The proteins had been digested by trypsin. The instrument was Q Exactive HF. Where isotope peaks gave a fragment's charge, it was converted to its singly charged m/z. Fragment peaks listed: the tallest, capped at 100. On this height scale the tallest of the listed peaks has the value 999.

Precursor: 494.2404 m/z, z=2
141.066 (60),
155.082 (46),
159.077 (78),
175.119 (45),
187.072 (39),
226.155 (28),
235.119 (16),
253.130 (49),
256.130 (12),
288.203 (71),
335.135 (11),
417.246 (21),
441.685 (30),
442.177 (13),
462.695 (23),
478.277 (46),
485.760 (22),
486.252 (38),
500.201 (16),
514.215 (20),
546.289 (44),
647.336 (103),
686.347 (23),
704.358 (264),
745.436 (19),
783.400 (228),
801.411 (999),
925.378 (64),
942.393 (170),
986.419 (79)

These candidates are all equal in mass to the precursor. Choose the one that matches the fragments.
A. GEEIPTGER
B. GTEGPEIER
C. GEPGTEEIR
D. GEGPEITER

C, peptide GEPGTEEIR. The b and y ion matches total 3 for A, 4 for B, 8 for C and 4 for D.

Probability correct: 99%
Peak assignments: 155.082 -> internal PG, 159.077 -> a2+, 175.119 -> y1+, 187.072 -> b2+, 256.130 -> a3+, 288.203 -> y2+, 417.246 -> y3+, 514.215 -> internal PGTEE, 546.289 -> y4+, 647.336 -> y5+, 686.347 -> y6-H2O+, 704.358 -> y6+, 783.400 -> y7-H2O+, 801.411 -> y7+